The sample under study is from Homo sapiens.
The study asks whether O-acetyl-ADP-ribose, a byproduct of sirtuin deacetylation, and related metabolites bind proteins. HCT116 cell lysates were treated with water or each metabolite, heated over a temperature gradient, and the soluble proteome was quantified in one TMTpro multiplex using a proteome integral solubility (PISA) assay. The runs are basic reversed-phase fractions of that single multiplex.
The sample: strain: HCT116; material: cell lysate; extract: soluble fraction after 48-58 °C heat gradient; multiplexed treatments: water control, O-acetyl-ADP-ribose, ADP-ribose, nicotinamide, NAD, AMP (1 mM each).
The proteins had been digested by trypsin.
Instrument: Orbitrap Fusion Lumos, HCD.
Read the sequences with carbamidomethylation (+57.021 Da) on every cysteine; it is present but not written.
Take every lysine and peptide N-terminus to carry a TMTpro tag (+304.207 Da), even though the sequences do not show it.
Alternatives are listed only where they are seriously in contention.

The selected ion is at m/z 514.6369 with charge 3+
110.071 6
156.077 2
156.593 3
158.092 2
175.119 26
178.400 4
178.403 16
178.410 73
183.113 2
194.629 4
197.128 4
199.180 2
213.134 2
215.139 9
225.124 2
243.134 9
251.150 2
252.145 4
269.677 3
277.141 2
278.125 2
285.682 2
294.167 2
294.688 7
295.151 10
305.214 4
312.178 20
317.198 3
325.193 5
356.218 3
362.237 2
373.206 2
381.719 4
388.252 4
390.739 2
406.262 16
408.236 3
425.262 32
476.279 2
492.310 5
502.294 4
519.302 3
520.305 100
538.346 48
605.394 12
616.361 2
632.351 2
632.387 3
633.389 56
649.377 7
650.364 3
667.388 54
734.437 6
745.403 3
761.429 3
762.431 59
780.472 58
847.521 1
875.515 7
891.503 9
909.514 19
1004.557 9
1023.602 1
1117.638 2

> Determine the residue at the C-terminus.
Arginine [R].

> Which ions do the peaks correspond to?
* 110.071 = imm. H
* 156.593 = y2++
* 158.092 = y1-NH3+
* 175.119 = y1+
* 213.134 = y3++
* 215.139 = int LE-CO
* 225.124 = int LE-H2O
* 243.134 = int LE
* 251.150 = int IH
* 269.677 = y4++
* 294.167 = y2-H2O+
* 295.151 = y2-NH3+
* 305.214 = cleaved tag
* 312.178 = y2+
* 325.193 = y5-H2O++
* 356.218 = int LEL
* 390.739 = y6++
* 406.262 = b1+
* 408.236 = y3-NH3+
* 425.262 = y3+
* 492.310 = a2+
* 502.294 = b2-H2O+
* 520.305 = b2+
* 538.346 = y4+
* 605.394 = a3+
* 616.361 = b3-NH3+
* 633.389 = b3+
* 649.377 = y5-H2O+
* 650.364 = y5-NH3+
* 667.388 = y5+
* 734.437 = a4+
* 745.403 = b4-NH3+
* 762.431 = b4+
* 780.472 = y6+
* 847.521 = a5+
* 875.515 = b5+
* 891.503 = y7-H2O+
* 909.514 = y7+
* 1004.557 = b6+
* 1117.638 = b7+

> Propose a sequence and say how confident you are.
TNLELELIHR, 99%